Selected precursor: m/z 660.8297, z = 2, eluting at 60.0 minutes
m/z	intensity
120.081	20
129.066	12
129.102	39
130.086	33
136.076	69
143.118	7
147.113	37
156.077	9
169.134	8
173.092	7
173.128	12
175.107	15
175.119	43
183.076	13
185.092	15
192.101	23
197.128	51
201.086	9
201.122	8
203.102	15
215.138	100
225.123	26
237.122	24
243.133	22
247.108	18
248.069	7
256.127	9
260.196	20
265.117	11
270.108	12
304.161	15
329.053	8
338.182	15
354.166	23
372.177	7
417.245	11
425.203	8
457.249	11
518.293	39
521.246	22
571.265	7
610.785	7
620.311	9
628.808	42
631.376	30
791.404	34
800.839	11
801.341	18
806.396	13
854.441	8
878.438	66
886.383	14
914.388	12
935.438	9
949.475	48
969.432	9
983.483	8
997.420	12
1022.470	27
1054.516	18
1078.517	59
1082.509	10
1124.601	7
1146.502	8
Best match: EIEASC[+57.0215]ITIER (highly likely)
Formula: C54H93N15O21S | Calculated monoisotopic mass: 1319.6391 Da | Explained intensity: 42% | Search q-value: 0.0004 | From protein: Ephrin type-A receptor 5 (EPHA5, P54756) | Location: 669-679 | Order taken from the database: E1-I2
Peaks accounted for:
175.119: y1
304.161: y2
417.245: y3
518.293: y4
631.376: y5
791.404: y6
878.438: y7
949.475: y8
1078.517: y9
243.133: b2
372.177: b3
225.123: b2-H2O
354.166: b3-H2O
425.203: b4-H2O
215.138: a2
173.092: int. EA-CO
183.076: int. EA-H2O
201.086: int. EA
248.069: int. SC[+57.0215]

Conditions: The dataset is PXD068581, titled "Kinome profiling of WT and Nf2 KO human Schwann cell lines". The analysed material came from Homo sapiens. Experimental condition: strain: hTERT ipn02.3 2lambda Schwann cell line; material: cultured Schwann cells; genotype: NF2 knockout; clone: NF2 knockout clone 3; medium: DMEM with 10% fetal bovine serum; extract: multiplexed kinase inhibitor bead (MIB) enrichment. The digestion used trypsin. The peptide ions were fragmented by HCD; the mass spectrometer was Q Exactive HF.